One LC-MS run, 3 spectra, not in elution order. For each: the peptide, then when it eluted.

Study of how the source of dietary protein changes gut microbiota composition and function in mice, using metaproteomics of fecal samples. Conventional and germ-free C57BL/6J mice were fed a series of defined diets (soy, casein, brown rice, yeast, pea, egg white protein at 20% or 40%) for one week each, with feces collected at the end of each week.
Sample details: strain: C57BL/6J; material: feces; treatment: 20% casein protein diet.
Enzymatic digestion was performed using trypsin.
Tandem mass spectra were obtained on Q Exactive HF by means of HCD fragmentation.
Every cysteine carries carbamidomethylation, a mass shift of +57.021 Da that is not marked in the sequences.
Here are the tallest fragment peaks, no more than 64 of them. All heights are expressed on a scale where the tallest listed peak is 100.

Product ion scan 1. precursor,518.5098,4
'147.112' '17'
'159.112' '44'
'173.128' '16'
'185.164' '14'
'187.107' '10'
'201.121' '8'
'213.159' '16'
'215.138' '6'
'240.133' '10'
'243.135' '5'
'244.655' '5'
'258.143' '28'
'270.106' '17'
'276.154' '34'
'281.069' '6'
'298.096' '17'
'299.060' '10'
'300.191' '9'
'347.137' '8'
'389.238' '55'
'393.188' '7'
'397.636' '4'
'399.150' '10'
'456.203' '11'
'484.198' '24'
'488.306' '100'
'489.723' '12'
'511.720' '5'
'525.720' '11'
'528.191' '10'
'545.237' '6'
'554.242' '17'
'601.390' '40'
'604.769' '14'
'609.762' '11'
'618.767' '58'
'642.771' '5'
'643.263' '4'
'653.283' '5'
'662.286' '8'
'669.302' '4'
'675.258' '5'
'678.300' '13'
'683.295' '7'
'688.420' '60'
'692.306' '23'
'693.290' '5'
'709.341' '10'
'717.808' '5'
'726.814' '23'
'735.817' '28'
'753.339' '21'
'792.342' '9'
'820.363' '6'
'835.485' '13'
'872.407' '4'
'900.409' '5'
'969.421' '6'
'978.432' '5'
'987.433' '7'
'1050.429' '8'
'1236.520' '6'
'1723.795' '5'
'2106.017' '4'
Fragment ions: 147.112 y1; 276.154 y2; 389.238 y3; 488.306 y4; 244.655 y4++; 601.390 y5; 688.420 y6; 835.485 y7; 187.107 b2; 347.137 b3; 484.198 b4; 709.341 b6; 978.432 b9; 489.723 b9++; 554.242 b10++; 1236.520 b11; 618.767 b11++; 692.306 b12++; 735.817 b13++; 258.143 y2-H2O; 545.237 b10-H2O++; 609.762 b11-H2O++; 683.295 b12-H2O++; 726.814 b13-H2O++; 159.112 a2; 456.203 a4; 173.128 SI-CO internal; 185.164 IV-CO internal; 201.121 SI internal; 213.159 IV internal; 215.138 LE-CO internal; 243.135 LE internal; 270.106 PGD internal; 298.096 CH internal; 300.191 SIV internal; 399.150 PGDE internal; 528.191 PGDEE internal; 675.258 PGDEEF internal
Putative peptide: SVCHPKPGDEEFSIVLEK 99%
RT: 107.6 min

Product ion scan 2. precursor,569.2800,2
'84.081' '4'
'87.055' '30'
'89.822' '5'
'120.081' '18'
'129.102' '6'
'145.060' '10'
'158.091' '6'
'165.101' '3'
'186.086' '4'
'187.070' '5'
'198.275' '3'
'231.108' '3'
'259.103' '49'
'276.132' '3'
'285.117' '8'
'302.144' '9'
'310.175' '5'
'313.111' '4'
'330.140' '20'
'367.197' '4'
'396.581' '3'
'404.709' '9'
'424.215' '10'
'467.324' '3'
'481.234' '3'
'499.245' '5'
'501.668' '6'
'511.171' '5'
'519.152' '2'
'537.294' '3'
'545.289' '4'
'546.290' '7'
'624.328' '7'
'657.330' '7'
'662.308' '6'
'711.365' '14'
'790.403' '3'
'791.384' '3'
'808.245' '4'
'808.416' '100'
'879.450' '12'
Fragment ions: 310.175 y2; 424.215 y3; 537.294 y4; 624.328 y5; 711.365 y6; 808.416 y7; 404.709 y7++; 879.450 y8; 145.060 b2; 259.103 b3; 330.140 b4; 129.102 y1-H2O; 790.403 y7-H2O; 791.384 y7-NH3; 313.111 b4-NH3; 231.108 a3; 302.144 a4; 158.091 NA-CO internal; 186.086 NA internal; 499.245 PSSLN internal; 662.308 PSSLNY internal; 84.081 imm K-NH3; 87.055 imm N
Putative peptide: SGNAPSSLNYK 99%
RT: 37.7 min

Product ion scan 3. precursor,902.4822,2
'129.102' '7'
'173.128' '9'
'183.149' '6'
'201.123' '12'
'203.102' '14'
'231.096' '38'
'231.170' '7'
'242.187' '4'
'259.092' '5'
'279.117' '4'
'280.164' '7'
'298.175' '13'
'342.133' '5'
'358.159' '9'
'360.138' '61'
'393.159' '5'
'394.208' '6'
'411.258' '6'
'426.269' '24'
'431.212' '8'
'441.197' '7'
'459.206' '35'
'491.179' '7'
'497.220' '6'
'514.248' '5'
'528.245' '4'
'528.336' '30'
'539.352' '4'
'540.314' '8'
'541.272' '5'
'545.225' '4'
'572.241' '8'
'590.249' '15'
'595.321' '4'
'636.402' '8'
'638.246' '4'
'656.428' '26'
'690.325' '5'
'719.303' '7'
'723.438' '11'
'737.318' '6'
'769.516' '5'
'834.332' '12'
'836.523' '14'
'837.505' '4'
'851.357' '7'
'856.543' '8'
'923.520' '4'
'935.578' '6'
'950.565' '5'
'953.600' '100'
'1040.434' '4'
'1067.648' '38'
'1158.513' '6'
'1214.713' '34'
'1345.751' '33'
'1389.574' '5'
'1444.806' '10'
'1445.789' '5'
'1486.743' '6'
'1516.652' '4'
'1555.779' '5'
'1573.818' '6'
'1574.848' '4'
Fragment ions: 231.170 y2; 528.336 y5; 656.428 y6; 769.516 y7; 856.543 y8; 953.600 y9; 1067.648 y10; 1214.713 y11; 1345.751 y12; 1444.806 y13; 231.096 b2; 360.138 b3; 459.206 b4; 590.249 b5; 737.318 b6; 851.357 b7; 1486.743 b13; 935.578 y9-H2O; 342.133 b3-H2O; 441.197 b4-H2O; 572.241 b5-H2O; 719.303 b6-H2O; 834.332 b7-NH3; 1555.779 b14-H2O; 203.102 a2; 431.212 a4; 173.128 SL-CO internal; 201.123 SL internal; 242.187 LK internal; 259.092 EE internal; 279.117 MF internal; 280.164 PSL-H2O internal; 298.175 PSL internal; 358.159 EEV internal; 393.159 MFN internal; 411.258 PLSL internal; 426.269 PSLK internal; 636.402 PSLKPL internal
Putative peptide: TEEVMFNPSLKPLSLV 99%
RT: 115.6 min